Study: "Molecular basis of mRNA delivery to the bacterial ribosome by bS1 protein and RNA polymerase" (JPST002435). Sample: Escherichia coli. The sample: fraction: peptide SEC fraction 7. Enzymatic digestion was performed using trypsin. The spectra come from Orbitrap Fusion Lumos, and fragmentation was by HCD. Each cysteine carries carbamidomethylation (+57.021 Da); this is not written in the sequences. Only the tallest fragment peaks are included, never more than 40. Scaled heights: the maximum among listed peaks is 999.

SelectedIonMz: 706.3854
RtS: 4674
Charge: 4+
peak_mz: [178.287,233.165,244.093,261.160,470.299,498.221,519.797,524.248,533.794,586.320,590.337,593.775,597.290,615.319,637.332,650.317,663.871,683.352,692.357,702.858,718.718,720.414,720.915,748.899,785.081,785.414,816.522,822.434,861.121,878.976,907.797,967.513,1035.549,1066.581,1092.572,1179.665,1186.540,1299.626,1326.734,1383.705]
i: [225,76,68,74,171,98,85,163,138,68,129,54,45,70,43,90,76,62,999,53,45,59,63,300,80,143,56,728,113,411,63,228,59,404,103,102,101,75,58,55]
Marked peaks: 692.357 [y13++] | 822.434 [y15++] | 878.976 [y16++] | 1066.581 [b10] | 748.899 [y14++] | 967.513 [b9] | 470.299 [b4] | 524.248 [y4] | 785.414 [y22+++ 13C] | 533.794 [b10++] | 590.337 [b11++] | 1092.572 [y10] | 1179.665 [b11] | 498.221 [int(PLGDD)] | 785.081 [y22+++] | 233.165 [int(IF-CO)] | 663.871 [b12++] | 261.160 [int(IF)] | 615.319 [y11++] | 586.320 [y16+++] | 720.915 [b13++ 13C] | 683.352 [y13-H2O++] | 720.414 [b13++] | 1035.549 [y9] | 1326.734 [b12] | 1383.705 [y13] | 597.290 [int(PLGDDV)] | 637.332 [y5]
Peptide call: DKLLPLGDDVIFIPGHGPLSTLGYER
Confidence: strong
Close rivals: none found
Modified residues: none
Formula: C130H204N32O38
Matched intensity: 83%
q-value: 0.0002
From protein: Hydroxyacylglutathione hydrolase GloC (gloC, P75849)
Residues: 177-202
Organism: Escherichia coli
Observed mass: 2821.512 Da
Residues whose order the peaks leave open: D1-L4, P5-D9, P14-G15, P18-T21, G23-R26